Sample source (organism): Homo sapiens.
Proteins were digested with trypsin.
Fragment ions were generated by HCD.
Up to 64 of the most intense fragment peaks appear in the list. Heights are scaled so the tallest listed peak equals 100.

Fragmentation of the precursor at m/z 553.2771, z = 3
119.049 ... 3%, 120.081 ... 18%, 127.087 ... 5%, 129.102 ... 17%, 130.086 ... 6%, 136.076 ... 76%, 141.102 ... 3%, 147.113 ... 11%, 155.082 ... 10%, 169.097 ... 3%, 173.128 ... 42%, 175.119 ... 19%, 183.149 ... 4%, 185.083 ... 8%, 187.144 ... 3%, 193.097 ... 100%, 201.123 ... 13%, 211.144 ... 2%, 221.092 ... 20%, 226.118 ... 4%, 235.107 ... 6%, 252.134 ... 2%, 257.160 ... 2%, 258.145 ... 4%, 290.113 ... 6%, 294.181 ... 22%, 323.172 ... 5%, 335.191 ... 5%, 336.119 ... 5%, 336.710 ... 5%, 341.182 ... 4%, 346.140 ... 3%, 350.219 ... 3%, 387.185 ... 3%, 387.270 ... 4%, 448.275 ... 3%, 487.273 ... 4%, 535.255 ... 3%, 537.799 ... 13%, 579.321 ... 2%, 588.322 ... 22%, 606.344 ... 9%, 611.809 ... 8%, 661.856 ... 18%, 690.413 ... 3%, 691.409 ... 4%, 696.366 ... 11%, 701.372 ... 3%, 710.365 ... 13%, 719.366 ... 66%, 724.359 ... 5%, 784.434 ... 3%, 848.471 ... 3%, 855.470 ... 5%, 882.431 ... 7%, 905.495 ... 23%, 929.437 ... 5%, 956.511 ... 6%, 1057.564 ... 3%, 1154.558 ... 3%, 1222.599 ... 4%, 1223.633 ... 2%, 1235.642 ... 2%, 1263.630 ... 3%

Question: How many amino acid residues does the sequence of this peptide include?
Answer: The peptide has 14 residues.

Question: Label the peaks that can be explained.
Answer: imm. F at 120.081; imm. Y at 136.076; y1 at 175.119; a2 at 193.097; b2 at 221.092; y2-17 at 257.160; b3 at 336.119; y5^2 at 336.710; y3 at 387.270; y8^2 at 487.273; y9^2 at 537.799; y10-18^2 at 579.321; y10^2 at 588.322; y11^2 at 661.856; y12-18^2 at 710.365; y12^2 at 719.366; y6-17 at 784.434; y7-17 at 855.470; y8-17 at 956.511; y9-17 at 1057.564

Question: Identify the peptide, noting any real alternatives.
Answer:
1. GYN[Deamidated]FTTTAEREIVR (confident, 99%)

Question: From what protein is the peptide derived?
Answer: Beta-actin-like protein 2 (ACTBL2, Q562R1), residues 198 to 211.